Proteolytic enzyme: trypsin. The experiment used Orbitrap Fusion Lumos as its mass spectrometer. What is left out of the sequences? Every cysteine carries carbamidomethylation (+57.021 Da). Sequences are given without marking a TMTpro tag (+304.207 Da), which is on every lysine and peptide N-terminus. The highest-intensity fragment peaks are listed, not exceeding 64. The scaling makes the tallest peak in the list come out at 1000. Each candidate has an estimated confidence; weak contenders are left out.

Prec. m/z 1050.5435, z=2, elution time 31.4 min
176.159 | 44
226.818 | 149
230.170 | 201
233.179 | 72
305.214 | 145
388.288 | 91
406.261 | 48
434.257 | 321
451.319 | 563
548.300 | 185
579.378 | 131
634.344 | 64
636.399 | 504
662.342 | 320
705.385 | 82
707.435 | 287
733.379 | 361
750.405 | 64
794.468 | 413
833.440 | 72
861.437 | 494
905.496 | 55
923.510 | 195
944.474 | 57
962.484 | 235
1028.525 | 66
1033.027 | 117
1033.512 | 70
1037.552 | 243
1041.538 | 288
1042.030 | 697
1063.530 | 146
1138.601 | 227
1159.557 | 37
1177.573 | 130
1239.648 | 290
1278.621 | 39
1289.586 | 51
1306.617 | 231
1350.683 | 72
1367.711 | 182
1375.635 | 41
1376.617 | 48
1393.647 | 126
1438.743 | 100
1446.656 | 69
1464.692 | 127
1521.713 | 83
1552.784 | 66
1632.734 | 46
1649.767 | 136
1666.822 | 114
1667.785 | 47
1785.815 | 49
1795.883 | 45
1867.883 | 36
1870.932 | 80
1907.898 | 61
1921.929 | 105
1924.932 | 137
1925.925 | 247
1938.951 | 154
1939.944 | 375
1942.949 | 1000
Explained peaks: 305.214 [cleaved tag], 406.261 [a(1)+], 434.257 [b(1)+], 451.319 [y(1)+], 548.300 [b(2)+], 579.378 [y(2)+], 634.344 [a(3)+], 636.399 [y(3)+], 662.342 [b(3)+], 705.385 [a(4)+], 707.435 [y(4)+], 733.379 [b(4)+], 794.468 [y(5)+], 833.440 [a(5)+], 861.437 [b(5)+], 905.496 [y(6)-H2O+], 923.510 [y(6)+], 944.474 [b(6)-H2O+], 962.484 [b(6)+], 1037.552 [y(7)+], 1041.538 [prec-H2O++], 1042.030 [prec-NH3++], 1063.530 [b(7)+], 1138.601 [y(8)+], 1159.557 [b(8)-H2O+], 1177.573 [b(8)+], 1239.648 [y(9)+], 1278.621 [a(9)+], 1289.586 [b(9)-NH3+], 1306.617 [b(9)+], 1350.683 [y(10)-NH3+], 1367.711 [y(10)+], 1375.635 [b(10)-H2O+], 1376.617 [b(10)-NH3+], 1393.647 [b(10)+], 1438.743 [y(11)+], 1464.692 [b(11)+], 1521.713 [b(12)+], 1552.784 [y(12)+], 1632.734 [b(13)-NH3+], 1649.767 [b(13)+], 1666.822 [y(13)+]
Best match: ENNAQTTNESAGQK (99%)
Mods: only the fixed ones; Chemical formula: C73[13C]14H144N22[15N]4O33; Theoretical neutral mass: 2099.0740 Da; Mass error: -0.7 ppm; Cleavages seen: 13 of 13; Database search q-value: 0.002; Precursor neutral mass: 2099.072 Da; Peptide ends: one end was not made by the enzyme; Order not shown by the fragments: none